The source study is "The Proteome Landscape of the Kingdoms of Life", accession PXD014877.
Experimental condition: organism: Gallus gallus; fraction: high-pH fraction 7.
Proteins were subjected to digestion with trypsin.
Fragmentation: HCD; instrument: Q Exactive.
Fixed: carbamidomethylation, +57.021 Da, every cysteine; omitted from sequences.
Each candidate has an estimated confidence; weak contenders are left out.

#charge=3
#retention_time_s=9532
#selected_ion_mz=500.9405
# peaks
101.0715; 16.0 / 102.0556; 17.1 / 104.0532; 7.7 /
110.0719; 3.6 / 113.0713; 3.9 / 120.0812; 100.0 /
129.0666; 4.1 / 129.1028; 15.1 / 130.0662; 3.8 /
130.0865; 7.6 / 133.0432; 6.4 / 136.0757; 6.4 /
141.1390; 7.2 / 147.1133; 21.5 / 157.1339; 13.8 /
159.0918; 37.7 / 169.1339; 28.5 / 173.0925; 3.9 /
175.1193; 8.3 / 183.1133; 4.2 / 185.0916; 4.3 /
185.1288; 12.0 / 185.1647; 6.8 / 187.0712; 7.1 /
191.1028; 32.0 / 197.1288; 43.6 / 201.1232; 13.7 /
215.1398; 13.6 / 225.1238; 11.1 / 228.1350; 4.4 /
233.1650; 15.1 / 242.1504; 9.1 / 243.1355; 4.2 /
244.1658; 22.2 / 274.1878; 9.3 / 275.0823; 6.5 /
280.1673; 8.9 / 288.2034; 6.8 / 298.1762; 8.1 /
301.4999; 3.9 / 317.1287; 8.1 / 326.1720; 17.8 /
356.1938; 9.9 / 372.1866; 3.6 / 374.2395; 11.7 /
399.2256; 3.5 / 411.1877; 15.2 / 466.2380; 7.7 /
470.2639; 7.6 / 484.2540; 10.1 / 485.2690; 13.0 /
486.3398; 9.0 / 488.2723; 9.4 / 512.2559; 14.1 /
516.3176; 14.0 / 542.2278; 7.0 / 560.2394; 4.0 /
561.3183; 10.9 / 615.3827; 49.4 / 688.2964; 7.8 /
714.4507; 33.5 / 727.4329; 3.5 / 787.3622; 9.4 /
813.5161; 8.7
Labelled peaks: 147.1133 = y1; 374.2395 = y3; 615.3827 = y5; 714.4507 = y6; 813.5161 = y7; 243.1355 = b2; 560.2394 = b5; 688.2964 = b6; 787.3622 = b7; 129.1028 = y1-H2O; 130.0865 = y1-NH3; 485.2690 = y4-NH3; 225.1238 = b2-H2O; 411.1877 = b4-H2O; 542.2278 = b5-H2O; 102.0556 = a1; 215.1398 = a2; 317.1287 = GMQ internal; 356.1938 = LQN internal; 101.0715 = imm Q; 104.0532 = imm M
Candidate: ELEGMQVVLQNIK - 0.99
Elemental formula: C65H113N17O21S; Calculated mass: 1499.8018 Da; Error: -1.4 ppm; Intensity explained: 34%; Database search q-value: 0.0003; Residues whose order the peaks leave open: E1-L2, E3-M5, L9-Q10, N11-I12